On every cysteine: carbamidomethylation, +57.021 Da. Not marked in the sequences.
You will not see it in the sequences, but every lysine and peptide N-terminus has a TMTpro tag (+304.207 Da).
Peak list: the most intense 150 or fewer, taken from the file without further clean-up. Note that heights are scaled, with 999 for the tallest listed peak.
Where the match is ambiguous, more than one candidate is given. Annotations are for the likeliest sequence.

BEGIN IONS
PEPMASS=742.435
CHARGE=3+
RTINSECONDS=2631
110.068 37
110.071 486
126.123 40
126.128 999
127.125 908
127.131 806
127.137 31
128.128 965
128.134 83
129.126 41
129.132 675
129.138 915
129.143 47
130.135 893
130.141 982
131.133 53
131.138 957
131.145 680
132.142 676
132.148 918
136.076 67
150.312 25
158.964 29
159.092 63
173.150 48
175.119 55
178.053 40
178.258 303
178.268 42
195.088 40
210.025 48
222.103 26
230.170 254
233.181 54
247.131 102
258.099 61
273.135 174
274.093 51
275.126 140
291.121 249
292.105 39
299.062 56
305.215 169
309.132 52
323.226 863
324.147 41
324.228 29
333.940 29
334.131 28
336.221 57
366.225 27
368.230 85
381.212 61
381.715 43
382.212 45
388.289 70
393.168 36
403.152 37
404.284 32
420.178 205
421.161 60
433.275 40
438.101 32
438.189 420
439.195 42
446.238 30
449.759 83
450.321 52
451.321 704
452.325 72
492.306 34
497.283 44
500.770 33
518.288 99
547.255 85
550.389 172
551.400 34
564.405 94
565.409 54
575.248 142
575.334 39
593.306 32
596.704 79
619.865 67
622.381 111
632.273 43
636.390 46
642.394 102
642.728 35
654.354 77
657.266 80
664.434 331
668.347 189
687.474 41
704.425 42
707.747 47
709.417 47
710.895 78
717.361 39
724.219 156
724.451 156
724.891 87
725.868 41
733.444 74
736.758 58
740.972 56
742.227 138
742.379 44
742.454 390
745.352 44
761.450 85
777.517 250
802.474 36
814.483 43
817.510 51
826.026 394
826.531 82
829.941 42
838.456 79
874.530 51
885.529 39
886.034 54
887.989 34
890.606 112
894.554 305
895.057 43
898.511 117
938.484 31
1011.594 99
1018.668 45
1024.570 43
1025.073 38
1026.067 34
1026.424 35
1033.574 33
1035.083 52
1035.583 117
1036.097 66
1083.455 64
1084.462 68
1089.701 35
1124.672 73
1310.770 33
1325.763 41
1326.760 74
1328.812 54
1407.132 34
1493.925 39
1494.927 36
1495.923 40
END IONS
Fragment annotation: y(1) at 451.321; y(2) at 550.389; y(3) at 664.434; y(4) at 777.517; y(5) at 890.606; y(6) at 1018.668; y(7) at 1089.701; b(9)++ at 668.347; b(10)++ at 724.891; b(12)++ at 838.456; b(13)++ at 887.989; y(10)-H2O at 1328.812; y(11)-H2O++ at 733.444; y(12)-NH3++ at 802.474; b(12)-NH3++ at 829.941; p-NH3+++ at 736.758; H immonium at 110.071; W immonium at 159.092; intact tag at 305.215; reporter at 126.123; reporter at 126.128; reporter at 127.125; reporter at 127.131; reporter at 127.137; reporter at 128.128; reporter at 128.134; reporter at 129.126; reporter at 129.132; reporter at 129.138; reporter at 129.143; reporter at 130.135; reporter at 130.141; reporter at 131.133; reporter at 131.138; reporter at 131.145; reporter at 132.142; reporter at 132.148; y(1) M+1 at 452.325
Peptide call: NWHHGLSAQILNVK
Est. probability: 98%
Theoretical neutral mass: 2224.2726 Da
Matched intensity: 59%
Bonds covered: 7 of 13
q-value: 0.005
Order not fixed by the main ion series: N1-S7

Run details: Species of origin: Mus musculus. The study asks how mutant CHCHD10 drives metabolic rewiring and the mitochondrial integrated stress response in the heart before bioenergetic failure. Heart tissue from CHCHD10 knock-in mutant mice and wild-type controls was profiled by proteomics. Sample details: material: heart. Proteolytic enzyme: trypsin. The measurements used Orbitrap Fusion Lumos as the mass spectrometer and HCD for fragmentation.